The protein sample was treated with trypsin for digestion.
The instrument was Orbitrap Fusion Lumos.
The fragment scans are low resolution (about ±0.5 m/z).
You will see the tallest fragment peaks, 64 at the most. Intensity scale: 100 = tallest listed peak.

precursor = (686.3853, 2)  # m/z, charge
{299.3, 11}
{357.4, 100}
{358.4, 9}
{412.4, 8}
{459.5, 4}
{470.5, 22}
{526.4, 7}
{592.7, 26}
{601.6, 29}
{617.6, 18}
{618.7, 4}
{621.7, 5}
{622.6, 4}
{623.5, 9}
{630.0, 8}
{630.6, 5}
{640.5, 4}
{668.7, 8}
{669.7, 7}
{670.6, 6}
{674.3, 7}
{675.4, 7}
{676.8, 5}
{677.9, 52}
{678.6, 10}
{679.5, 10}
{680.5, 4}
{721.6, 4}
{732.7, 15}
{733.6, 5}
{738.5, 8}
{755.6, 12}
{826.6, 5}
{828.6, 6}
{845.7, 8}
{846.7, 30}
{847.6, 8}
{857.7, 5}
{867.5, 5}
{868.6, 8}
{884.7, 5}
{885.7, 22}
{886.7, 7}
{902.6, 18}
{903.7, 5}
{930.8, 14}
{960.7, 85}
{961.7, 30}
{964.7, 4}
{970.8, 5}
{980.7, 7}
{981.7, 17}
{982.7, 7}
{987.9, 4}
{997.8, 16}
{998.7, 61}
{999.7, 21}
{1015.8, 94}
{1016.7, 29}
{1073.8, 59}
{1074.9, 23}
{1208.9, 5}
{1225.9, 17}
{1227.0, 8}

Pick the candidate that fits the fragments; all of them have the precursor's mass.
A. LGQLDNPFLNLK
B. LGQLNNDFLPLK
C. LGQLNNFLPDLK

Answer: B
The matched b and y ions number 11 for A, 17 for B and 12 for C.

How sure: 99%
Explained peaks: 357.4 [y3], 1015.8 [b9], 960.7 [y8], 998.7 [b9-NH3], 1073.8 [y9], 677.9 [prec-H2O²⁺], 961.7 [y8 M+1], 846.7 [y7], 1016.7 [b9 M+1], 601.6 [y10²⁺], 592.7 [y10-H2O²⁺], 1074.9 [y9 M+1], 470.5 [y4], 885.7 [b8-NH3], 999.7 [b9-NH3 M+1], 617.6 [y5], 902.6 [b8], 1225.9 [b11], 997.8 [b9-H2O], 732.7 [y6], 755.6 [b7], 299.3 [b3], 623.5 [b6-NH3], 358.4 [y3 M+1], 630.0 [y11²⁺], 1227.0 [b11 M+1], 412.4 [b4], 847.6 [y7 M+1], 738.5 [b7-NH3], 886.7 [b8-NH3 M+1], 526.4 [b5], 828.6 [y7-H2O], 884.7 [b8-H2O], 733.6 [y6 M+1], 1208.9 [b11-NH3], 903.7 [b8 M+1], 618.7 [y5 M+1], 640.5 [b6]